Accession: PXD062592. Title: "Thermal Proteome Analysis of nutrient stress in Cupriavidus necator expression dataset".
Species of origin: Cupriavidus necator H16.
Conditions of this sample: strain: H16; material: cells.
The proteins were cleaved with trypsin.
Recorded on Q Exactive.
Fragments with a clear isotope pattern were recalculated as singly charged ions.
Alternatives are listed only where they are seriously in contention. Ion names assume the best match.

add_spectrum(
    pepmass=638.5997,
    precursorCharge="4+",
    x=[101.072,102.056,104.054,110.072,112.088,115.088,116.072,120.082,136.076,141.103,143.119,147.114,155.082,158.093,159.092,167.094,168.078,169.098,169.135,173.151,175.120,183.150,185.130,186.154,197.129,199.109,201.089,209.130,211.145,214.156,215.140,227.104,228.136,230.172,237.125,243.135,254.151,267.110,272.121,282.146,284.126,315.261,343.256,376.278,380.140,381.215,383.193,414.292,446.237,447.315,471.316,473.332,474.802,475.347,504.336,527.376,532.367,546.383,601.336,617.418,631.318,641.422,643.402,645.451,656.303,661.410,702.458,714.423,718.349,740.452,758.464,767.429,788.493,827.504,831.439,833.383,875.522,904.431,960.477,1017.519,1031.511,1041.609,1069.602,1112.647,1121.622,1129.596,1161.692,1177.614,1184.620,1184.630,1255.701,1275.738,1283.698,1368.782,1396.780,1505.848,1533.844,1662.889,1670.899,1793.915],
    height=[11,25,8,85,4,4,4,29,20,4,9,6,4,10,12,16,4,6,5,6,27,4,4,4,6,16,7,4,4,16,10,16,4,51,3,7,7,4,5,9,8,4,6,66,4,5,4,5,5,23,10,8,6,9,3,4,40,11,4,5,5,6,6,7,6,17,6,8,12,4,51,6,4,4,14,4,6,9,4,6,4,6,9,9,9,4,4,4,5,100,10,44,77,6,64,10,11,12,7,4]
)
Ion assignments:
1184.630 → b8
110.072 → imm. H
1283.698 → b9
376.278 → y1
1396.780 → b10
758.464 → y5
230.172 → cleaved tag
532.367 → y3
120.082 → imm. F
102.056 → imm. E
661.410 → y4
199.109 → int PE-CO
227.104 → int PE
1662.889 → b12
1533.844 → b11
101.072 → imm. Q
1505.848 → a11
1255.701 → a9
471.316 → b2
475.347 → y2
1069.602 → b7
104.054 → imm. M
284.126 → int PEG
1368.782 → a10
343.256 → b1
643.402 → y4-H2O
1041.609 → a7
875.522 → b6
767.429 → b11++
641.422 → b4
1793.915 → b13
740.452 → y5-H2O
267.110 → int HE
315.261 → a1
383.193 → int PEGV
788.493 → b5
Best match: (tmt)-LQLGFSH(cam)DVIHEMPEGVK(tmt), 0.90
Mods: a TMT 6/10/11-plex tag on the N-terminus, carbamidomethylation on H7 and a TMT 6/10/11-plex tag on K18
Elemental formula: C109[13C]8H185N27[15N]2O32S
Cleavages seen: 16 of 17
Source protein: Large ribosomal subunit protein uL6 (rplF, Q0K634)
Position in protein: 105-122
Taxon: Cupriavidus necator